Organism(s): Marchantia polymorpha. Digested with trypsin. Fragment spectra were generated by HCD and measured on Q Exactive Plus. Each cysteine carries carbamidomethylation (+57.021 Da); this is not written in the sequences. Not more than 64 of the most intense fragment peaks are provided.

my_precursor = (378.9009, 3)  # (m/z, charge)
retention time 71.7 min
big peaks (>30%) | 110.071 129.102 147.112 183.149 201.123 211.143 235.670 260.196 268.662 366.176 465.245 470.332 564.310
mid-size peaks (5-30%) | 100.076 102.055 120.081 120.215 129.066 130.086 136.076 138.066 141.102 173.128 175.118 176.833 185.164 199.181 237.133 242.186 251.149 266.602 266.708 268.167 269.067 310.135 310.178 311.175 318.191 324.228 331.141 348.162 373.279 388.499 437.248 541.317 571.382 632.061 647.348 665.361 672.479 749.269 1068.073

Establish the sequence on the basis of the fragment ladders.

Neutral precursor mass: 1133.681 Da, from m/z 378.9009 at charge 3+.

Reading from the C-terminal end, the y series starts at water plus a proton (19.018):
y1 147.112: +128.094 = K
y2 260.196: +113.084 = L/I
y3 373.279: +113.083 = L/I
y4 470.332: +97.053 = P
y5 571.382: +101.050 = T
Mass difference, last y ion to MH+: 563.31 = a gap (residues unknown)

b series from the N-terminal end, starting value H+ (1.007):
b ion 366.176: +365.169 = a gap (residues unknown)
b ion 465.245: +99.069 = V
b ion 564.310: +99.065 = V
b ion 665.361: +101.051 = T

These singly charged ions give only part of the sequence: <365.169>VVTPLLK. L = Leu or Ile.

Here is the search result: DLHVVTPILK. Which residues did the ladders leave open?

DLH weighs 365.170, for the gap of 365.169.
Its calculated mass is 1133.681 Da, and the precursor gives 1133.681.

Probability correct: 99%
Assigned peaks:
110.071 imm(H)
129.102 y1-H2O
130.086 y1-NH3
147.112 y1
183.149 internal PI-CO
201.123 a2
211.143 internal PI
235.670 y4(2+)
237.133 internal HV
242.186 y2-H2O
251.149 internal LH
260.196 y2
324.228 internal PIL
348.162 b3-H2O
366.176 b3
373.279 y3
437.248 a4
465.245 b4
470.332 y4
564.310 b5
571.382 y5
647.348 b6-H2O
665.361 b6